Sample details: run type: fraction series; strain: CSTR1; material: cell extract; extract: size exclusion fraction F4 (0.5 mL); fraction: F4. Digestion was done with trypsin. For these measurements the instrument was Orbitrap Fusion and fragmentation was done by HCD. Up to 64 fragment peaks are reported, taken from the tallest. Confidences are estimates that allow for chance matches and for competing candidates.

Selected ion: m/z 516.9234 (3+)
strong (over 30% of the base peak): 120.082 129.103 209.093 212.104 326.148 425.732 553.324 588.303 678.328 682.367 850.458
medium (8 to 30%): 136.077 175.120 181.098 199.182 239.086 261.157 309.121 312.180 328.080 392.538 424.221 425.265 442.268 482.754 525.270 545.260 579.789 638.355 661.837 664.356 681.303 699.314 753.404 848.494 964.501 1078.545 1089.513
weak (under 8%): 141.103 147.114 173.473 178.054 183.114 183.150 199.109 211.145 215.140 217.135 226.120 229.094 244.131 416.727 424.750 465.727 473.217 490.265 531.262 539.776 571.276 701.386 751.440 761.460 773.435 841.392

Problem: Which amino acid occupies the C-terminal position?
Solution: Arginine, R.

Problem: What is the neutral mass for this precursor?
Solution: Take the m/z, subtract 1.00728, multiply what remains by 3, and you get 1547.748 Da.

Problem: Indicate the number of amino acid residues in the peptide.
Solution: 13 residues.

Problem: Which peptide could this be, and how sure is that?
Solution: EPFPNNPAEQLHR
Confidence in the match: firm
Next best: none

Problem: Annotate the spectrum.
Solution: immonium F 120.082; y1+ 175.120; a2+ 199.109; b2-H2O+ 209.093; int. PN 212.104; int. NN 229.094; y2+ 312.180; int. PNN 326.148; y10+++ 392.538; y7-H2O++ 416.727; y3+ 425.265; y7++ 425.732; int. FPNN 473.217; y8++ 482.754; y9-NH3++ 531.262; y9++ 539.776; y4+ 553.324; y10-NH3++ 579.789; y10++ 588.303; y11++ 661.837; y5-H2O+ 664.356; b6-H2O+ 681.303; y5+ 682.367; b6+ 699.314; y6+ 753.404; y7+ 850.458; y8+ 964.501; y9+ 1078.545
Apparently also in the isolation window: KLSEKDPLITYNK/3 at m/z 516.96, with y1+ 147.114; y2+ 261.157; y3+ 424.221; y4+ 525.270; y5+ 638.355; b6+ 701.386; y6+ 751.440; y7+ 848.494